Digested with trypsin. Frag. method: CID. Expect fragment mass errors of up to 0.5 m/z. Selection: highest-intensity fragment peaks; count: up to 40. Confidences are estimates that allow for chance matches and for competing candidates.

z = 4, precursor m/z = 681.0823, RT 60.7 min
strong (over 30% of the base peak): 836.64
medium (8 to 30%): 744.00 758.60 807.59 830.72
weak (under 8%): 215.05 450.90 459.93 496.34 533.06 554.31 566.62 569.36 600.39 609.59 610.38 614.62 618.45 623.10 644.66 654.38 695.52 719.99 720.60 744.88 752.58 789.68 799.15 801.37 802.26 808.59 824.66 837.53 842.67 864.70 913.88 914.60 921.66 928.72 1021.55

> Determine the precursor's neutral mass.
Take the m/z, subtract 1.00728, multiply what remains by 4, and you get 2720.300 Da.

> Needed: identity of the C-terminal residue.
Arginine, written R.

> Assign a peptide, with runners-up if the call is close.
TLSFDTSKLNQPGSIVDEGEHSFGR
Match probability: 99%

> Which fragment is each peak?
459.93 → y(8)++
496.34 → y(14)+++
566.62 → y(10)++
618.45 → b(11)++
744.00 → y(14)++
758.60 → y(21)+++
807.59 → y(22)+++ or y(15)++
830.72 → y(23)-H2O+++ or b(23)+++
836.64 → y(23)+++

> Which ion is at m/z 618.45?
Peak m/z 618.45 -> b(11)++: the first 11 residues (TLSFDTSKLNQ), charge 2+.

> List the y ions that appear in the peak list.
y8, y10, y14, y21 and y23.

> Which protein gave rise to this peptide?
Rab11 family-interacting protein 2 (Rab11fip2, G3XA57, Mus musculus), residues 275 to 299.

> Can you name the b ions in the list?
b11.